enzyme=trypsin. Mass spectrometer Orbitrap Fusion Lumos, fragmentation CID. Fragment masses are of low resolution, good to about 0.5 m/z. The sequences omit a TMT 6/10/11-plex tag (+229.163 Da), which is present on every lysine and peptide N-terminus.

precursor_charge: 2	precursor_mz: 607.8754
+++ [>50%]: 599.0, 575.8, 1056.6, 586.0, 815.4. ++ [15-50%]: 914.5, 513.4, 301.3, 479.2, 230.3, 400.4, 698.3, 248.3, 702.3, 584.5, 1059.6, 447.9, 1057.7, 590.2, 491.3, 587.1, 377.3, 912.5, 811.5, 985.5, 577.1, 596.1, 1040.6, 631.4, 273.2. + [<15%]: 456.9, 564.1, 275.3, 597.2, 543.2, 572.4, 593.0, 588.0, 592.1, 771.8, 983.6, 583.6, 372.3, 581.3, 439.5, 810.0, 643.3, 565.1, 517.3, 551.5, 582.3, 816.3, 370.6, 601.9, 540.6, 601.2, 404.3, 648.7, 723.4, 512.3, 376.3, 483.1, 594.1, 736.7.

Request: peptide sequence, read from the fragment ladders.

The precursor has m/z 607.8754 and charge 2+, which gives a neutral mass of 1213.736 Da.

y series, reading in from the C-terminus, initial value water plus a proton (19.018):
y ion 404.3: +385.3 = an unresolved gap
y ion 517.3: +113.0 = L/I
y ion 631.4: +114.1 = N
y ion 702.3: +70.9 = A
y ion 815.4: +113.1 = L/I
y ion 914.5: +99.1 = V
MH+ - last y ion: 300.2 = A with the terminal +229.16

Series: b; read from: N-terminus; start: a proton (1.007):
b1 301.3: +300.3 = A with the terminal +229.16
b2 400.4: +99.1 = V
b3 513.4: +113.0 = L/I
b4 584.5: +71.1 = A
b5 698.3: +113.8 = N
b6 811.5: +113.2 = L/I
b7 912.5: +101.0 = T
b8 983.6: +71.1 = A
b9 1040.6: +57.0 = G
Remaining mass between the last b ion and MH+ - H2O: 156.1 = R

The spectrum is assigned to AVLANLTAGR, calculated mass 1213.735 Da. The masses do not tell L from I, so that choice is not read from the ladders.

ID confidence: 99%
Peak annotations: p-H2O^2 599.0; y8 815.4; y9 914.5; b3 513.4; b1 301.3; b2 400.4; b5 698.3; y7 702.3; b4 584.5; b7 912.5; b6 811.5; b9 1040.6; y6 631.4; a1 273.2; b8 983.6; a2 372.3; y5 517.3; y8 isotope 816.3; y4 404.3